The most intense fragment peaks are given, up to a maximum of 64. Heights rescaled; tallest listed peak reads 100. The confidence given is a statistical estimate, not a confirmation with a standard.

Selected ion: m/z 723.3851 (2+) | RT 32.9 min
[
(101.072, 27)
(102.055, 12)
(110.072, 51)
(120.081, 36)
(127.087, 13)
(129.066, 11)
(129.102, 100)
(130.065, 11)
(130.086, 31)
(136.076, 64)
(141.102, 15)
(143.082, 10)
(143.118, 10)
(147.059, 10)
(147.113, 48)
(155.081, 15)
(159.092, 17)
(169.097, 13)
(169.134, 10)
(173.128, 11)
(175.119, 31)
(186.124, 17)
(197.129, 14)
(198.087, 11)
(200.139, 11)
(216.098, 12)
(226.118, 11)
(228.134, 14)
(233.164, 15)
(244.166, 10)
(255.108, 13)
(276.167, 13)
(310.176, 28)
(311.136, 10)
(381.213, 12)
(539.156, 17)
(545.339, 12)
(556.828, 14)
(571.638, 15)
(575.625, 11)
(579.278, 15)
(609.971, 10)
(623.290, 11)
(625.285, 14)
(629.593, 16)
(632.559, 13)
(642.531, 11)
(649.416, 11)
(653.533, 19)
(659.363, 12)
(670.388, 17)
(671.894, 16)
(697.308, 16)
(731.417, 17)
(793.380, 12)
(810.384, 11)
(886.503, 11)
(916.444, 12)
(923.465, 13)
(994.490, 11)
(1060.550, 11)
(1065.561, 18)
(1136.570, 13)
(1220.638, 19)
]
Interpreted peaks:
  101.072 a2
  110.072 immonium H
  129.066 b2
  129.102 y1-H2O
  130.086 y1-NH3
  136.076 immonium Y
  147.113 y1
  255.108 b4-H2O
  310.176 y2
  381.213 y3
  659.363 y12 2+
  697.308 b7
  810.384 b8
  886.503 y8
  923.465 b9
  1060.550 y9
  1065.561 b11
  1136.570 b12
Putative peptide: AGGSLC[+71.0371]HILAAAYK (85%)
Formula: C64H104N18O18S
Intensity explained: 43%
From protein: SWI/SNF complex subunit SMARCC2 (SMARCC2, Q8TAQ2)
Protein positions: 86-99
Organism: Homo sapiens
Observed mass: 1444.756 Da
Residues the ladder does not order: A1-G2, G3-L5

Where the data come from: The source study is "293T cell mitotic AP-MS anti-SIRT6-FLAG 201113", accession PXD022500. Organism(s): Homo sapiens. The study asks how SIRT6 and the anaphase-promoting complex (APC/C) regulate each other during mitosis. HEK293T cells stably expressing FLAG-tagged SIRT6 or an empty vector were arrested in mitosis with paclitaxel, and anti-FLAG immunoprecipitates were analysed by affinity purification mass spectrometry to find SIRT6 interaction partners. The sample: strain: HEK293T; material: cells; treatment: paclitaxel (mitotic arrest); time: mitosis; medium: DMEM with 10% fetal bovine serum; extract: anti-FLAG immunoprecipitation, in-gel digest. The sample was digested using trypsin. Data were collected with HCD fragmentation on Q Exactive HF.